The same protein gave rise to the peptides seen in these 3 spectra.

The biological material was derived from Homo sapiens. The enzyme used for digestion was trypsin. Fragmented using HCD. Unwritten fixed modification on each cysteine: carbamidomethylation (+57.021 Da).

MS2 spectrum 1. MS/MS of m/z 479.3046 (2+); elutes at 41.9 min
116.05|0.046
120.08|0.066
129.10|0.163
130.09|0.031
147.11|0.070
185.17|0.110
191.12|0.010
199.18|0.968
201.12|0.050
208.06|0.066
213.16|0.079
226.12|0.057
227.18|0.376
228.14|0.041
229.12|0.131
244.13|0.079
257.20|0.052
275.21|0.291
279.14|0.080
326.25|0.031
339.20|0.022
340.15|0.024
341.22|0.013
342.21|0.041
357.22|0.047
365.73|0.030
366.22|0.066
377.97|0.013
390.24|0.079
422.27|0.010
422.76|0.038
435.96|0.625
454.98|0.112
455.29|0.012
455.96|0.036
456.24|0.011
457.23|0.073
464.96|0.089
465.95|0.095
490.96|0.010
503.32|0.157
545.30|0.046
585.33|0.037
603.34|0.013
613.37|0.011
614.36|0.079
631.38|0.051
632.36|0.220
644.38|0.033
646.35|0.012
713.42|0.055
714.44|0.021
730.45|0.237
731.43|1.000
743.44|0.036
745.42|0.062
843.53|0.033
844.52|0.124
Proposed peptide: LIVQ(deam)LDKK - 99%
Peak identities:
116.05|0.046 "n/a"
120.08|0.066 "n/a"
129.10|0.163 "y1-H2O"
130.09|0.031 "y1-NH3"
147.11|0.070 "y1"
185.17|0.110 "internal IV-CO"
191.12|0.010 "n/a"
199.18|0.968 "a2"
201.12|0.050 "internal VQ(deam)-CO"
208.06|0.066 "n/a"
213.16|0.079 "internal IV"
226.12|0.057 "n/a"
227.18|0.376 "b2"
228.14|0.041 "n/a"
229.12|0.131 "internal VQ(deam)"
244.13|0.079 "internal DK"
257.20|0.052 "y2-H2O"
275.21|0.291 "y2"
279.14|0.080 "n/a"
326.25|0.031 "b3"
339.20|0.022 "n/a"
340.15|0.024 "n/a"
341.22|0.013 "n/a"
342.21|0.041 "internal IVQ(deam)"
357.22|0.047 "y6-H2O²⁺"
365.73|0.030 "n/a"
366.22|0.066 "y6²⁺"
377.97|0.013 "n/a"
390.24|0.079 "y3"
422.27|0.010 "n/a"
422.76|0.038 "y7²⁺"
435.96|0.625 "n/a"
454.98|0.112 "n/a"
455.29|0.012 "b4"
455.96|0.036 "n/a"
456.24|0.011 "n/a"
457.23|0.073 "internal VQ(deam)LD"
464.96|0.089 "n/a"
465.95|0.095 "n/a"
490.96|0.010 "n/a"
503.32|0.157 "y4"
545.30|0.046 "n/a"
585.33|0.037 "n/a"
603.34|0.013 "n/a"
613.37|0.011 "n/a"
614.36|0.079 "y5-H2O"
631.38|0.051 "n/a"
632.36|0.220 "y5"
644.38|0.033 "n/a"
646.35|0.012 "n/a"
713.42|0.055 "y6-H2O"
714.44|0.021 "n/a"
730.45|0.237 "n/a"
731.43|1.000 "y6"
743.44|0.036 "n/a"
745.42|0.062 "n/a"
843.53|0.033 "n/a"
844.52|0.124 "y7"

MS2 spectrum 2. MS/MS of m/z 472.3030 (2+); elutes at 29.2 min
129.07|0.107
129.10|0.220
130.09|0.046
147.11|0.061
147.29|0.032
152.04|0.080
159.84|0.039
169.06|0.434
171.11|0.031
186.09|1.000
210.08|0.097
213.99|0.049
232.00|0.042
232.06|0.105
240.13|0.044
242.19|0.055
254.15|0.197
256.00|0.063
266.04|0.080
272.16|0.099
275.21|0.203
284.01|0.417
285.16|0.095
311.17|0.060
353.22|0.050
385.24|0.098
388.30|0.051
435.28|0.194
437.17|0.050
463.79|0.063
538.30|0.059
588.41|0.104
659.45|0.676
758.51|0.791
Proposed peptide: GQVATVIKK - 99%
Peak identities:
129.07|0.107 "n/a"
129.10|0.220 "y1-H2O"
130.09|0.046 "y1-NH3"
147.11|0.061 "y1"
147.29|0.032 "n/a"
152.04|0.080 "n/a"
159.84|0.039 "n/a"
169.06|0.434 "b2-NH3"
171.11|0.031 "internal VA"
186.09|1.000 "b2"
210.08|0.097 "n/a"
213.99|0.049 "n/a"
232.00|0.042 "n/a"
232.06|0.105 "n/a"
240.13|0.044 "n/a"
242.19|0.055 "internal IK"
254.15|0.197 "internal VAT-H2O"
256.00|0.063 "n/a"
266.04|0.080 "n/a"
272.16|0.099 "internal VAT"
275.21|0.203 "y2"
284.01|0.417 "n/a"
285.16|0.095 "b3"
311.17|0.060 "n/a"
353.22|0.050 "n/a"
385.24|0.098 "internal ATVI"
388.30|0.051 "y3"
435.28|0.194 "y8-NH3²⁺"
437.17|0.050 "n/a"
463.79|0.063 "precursor-NH3²⁺"
538.30|0.059 "b6-H2O"
588.41|0.104 "y5"
659.45|0.676 "y6"
758.51|0.791 "y7"

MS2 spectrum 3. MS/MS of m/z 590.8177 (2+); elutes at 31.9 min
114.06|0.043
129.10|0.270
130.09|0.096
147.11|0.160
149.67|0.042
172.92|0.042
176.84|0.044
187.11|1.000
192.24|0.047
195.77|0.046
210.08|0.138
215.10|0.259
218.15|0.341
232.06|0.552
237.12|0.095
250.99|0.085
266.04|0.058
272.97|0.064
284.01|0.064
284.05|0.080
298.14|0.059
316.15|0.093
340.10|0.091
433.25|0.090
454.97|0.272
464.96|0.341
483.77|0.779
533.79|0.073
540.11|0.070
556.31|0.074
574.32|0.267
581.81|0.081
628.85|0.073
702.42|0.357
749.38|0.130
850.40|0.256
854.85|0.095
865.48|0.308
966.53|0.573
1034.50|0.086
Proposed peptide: N(deam)VTYKENIAK - 99%
Peak identities:
114.06|0.043 "n/a"
129.10|0.270 "y1-H2O"
130.09|0.096 "y1-NH3"
147.11|0.160 "y1"
149.67|0.042 "n/a"
172.92|0.042 "n/a"
176.84|0.044 "n/a"
187.11|1.000 "a2"
192.24|0.047 "n/a"
195.77|0.046 "n/a"
210.08|0.138 "n/a"
215.10|0.259 "b2"
218.15|0.341 "y2"
232.06|0.552 "n/a"
237.12|0.095 "n/a"
250.99|0.085 "n/a"
266.04|0.058 "n/a"
272.97|0.064 "n/a"
284.01|0.064 "n/a"
284.05|0.080 "n/a"
298.14|0.059 "b3-H2O"
316.15|0.093 "b3"
340.10|0.091 "n/a"
433.25|0.090 "y7²⁺"
454.97|0.272 "n/a"
464.96|0.341 "n/a"
483.77|0.779 "y8²⁺"
533.79|0.073 "n/a"
540.11|0.070 "n/a"
556.31|0.074 "y5-H2O"
574.32|0.267 "y5"
581.81|0.081 "precursor-H2O²⁺"
628.85|0.073 "n/a"
702.42|0.357 "y6"
749.38|0.130 "n/a"
850.40|0.256 "b7"
854.85|0.095 "n/a"
865.48|0.308 "y7"
966.53|0.573 "y8"
1034.50|0.086 "n/a"

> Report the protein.
Sodium-dependent phosphate transport protein 2B (SLC34A2, O95436).

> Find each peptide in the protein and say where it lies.
LIVQLDKK (274-281), NVTYKENIAK (340-349), GQVATVIKK (393-401).

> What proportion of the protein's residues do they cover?
Together they cover 27 out of 690 residues (4%).